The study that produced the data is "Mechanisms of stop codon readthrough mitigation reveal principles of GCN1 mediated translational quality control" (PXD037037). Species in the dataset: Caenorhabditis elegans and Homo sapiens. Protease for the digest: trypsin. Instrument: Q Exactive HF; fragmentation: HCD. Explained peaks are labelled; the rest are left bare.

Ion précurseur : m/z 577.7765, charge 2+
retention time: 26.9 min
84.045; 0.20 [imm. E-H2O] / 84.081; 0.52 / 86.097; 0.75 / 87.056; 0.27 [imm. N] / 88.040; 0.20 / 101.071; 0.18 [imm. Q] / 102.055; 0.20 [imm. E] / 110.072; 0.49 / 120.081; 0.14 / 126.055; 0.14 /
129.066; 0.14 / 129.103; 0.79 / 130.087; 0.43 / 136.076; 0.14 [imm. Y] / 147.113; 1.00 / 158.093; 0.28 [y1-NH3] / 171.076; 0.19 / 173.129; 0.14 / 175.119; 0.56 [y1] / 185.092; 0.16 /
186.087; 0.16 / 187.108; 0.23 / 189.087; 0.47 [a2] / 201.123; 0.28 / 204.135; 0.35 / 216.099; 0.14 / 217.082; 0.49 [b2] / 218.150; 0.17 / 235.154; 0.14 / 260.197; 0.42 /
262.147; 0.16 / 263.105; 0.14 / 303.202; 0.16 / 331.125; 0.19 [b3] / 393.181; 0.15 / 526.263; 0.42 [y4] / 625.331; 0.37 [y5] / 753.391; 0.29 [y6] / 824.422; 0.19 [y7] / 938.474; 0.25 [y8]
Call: SENAQVTYSR (confident)
Calculated mass: 1153.5364 Da
Bonds covered: 6 of 9
Protein match: Uncharacterized protein (CELE_T27F6.7, O45871)
Residues: 12-21
Residues the ladder does not order: S1-E2, T7-S9